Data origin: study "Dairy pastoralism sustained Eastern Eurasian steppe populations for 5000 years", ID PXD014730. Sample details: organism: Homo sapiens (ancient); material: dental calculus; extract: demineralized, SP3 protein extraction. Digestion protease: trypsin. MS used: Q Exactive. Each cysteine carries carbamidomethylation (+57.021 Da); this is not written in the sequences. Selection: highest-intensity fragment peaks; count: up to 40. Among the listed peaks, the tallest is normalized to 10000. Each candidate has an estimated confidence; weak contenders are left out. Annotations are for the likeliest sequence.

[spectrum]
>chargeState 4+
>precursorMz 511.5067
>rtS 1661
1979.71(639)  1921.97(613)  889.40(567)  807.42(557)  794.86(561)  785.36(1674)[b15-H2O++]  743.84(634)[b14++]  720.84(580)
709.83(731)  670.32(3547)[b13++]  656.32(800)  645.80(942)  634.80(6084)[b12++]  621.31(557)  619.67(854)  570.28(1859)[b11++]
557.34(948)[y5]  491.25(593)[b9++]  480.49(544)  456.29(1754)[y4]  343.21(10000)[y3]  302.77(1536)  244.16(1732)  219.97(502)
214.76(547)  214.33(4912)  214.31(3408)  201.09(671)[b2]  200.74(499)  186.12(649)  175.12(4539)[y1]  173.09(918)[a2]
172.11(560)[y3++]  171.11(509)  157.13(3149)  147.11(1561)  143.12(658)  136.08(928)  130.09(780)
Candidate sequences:
1. AEREGRNPATGEAM[+15.9949]TIPAR | 0.99
Matched intensity: 54%
Measured neutral mass: 2041.998 Da